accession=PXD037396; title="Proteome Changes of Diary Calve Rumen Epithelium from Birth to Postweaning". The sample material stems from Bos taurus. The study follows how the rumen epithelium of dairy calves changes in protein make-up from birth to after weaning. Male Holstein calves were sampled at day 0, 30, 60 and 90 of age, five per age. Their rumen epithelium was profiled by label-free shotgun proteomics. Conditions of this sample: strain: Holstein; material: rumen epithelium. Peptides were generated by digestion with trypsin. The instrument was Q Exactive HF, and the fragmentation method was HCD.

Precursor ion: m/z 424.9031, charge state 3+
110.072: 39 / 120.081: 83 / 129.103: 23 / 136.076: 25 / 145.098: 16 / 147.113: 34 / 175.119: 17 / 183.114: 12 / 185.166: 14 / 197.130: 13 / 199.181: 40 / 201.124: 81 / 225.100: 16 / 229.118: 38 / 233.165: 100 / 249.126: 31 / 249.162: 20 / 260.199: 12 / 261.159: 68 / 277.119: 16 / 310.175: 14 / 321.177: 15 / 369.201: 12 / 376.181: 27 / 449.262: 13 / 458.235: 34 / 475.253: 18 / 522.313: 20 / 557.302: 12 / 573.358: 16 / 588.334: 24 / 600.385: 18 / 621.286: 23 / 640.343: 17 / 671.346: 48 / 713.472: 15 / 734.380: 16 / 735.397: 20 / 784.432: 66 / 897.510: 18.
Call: VEFLLNVHSSK - high, 99%
Formula: C58H93N15O17 | Calculated monoisotopic mass: 1271.6874 Da | From protein: Collagen alpha-3(VI) chain (COL6A3, E1BB91) | Observed mass: 1271.687 Da
Explained peaks:
110.072	imm(H)
120.081	imm(F)
129.103	y1-H2O
147.113	y1
201.124	a2
225.100	int HS
229.118	b2
233.165	int FL-CO
249.126	int EF-CO
261.159	int FL
277.119	int EF
321.177	y3
376.181	b3
449.262	y8(2+)
458.235	y4
557.302	y5
671.346	y6
784.432	y7
897.510	y8